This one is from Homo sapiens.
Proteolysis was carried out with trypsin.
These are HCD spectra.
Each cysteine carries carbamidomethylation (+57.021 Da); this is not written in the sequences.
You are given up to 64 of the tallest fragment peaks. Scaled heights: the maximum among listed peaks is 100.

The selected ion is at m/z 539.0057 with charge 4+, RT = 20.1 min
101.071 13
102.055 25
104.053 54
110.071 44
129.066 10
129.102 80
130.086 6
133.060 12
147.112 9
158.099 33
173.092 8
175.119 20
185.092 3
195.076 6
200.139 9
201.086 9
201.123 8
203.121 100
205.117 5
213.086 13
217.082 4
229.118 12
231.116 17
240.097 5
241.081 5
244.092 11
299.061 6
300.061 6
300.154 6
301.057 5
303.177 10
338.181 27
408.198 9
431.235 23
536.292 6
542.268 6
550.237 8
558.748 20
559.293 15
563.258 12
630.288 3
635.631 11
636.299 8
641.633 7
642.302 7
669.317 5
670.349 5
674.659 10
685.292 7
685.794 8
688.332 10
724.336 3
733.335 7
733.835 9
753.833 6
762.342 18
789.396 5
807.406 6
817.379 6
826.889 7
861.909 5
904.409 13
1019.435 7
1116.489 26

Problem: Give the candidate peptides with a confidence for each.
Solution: MVEAAKGAAAHPDSEEQQQR
Est. probability: 99%

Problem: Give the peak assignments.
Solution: {"immonium Q": 101.07, "immonium E": 102.06, "immonium M": 104.05, "immonium H": 110.07, "int(GA)": 129.07, "int(EA-28)": 173.09, "y1": 175.12, "int(PD-28)": 185.09, "int(AK)": 200.14, "int(EA)": 201.09, "int(VE-28)": 201.12, "a2": 203.12, "int(PD)": 213.09, "int(SE)": 217.08, "int(VE)": 229.12, "b2": 231.12, "int(VEA)": 300.15, "y2": 303.18, "y3": 431.24, "y4-17": 542.27, "y9-17^2+": 550.24, "y9^2+": 558.75, "y4": 559.29, "y18^3+": 641.63, "y19^3+": 674.66, "y5": 688.33, "b15-18^2+": 724.34, "b15^2+": 733.34, "y13^2+": 733.84, "y14-17^2+": 753.83, "y14^2+": 762.34, "y6": 817.38, "y16^2+": 861.91, "y7": 904.41, "y8": 1019.44, "y9": 1116.49}

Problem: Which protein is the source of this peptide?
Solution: Talin-1 (TLN1, Q9Y490), residues 870 to 889.

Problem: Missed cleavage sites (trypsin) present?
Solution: 1 missed: after K6.

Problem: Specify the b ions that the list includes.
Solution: b2 and b15.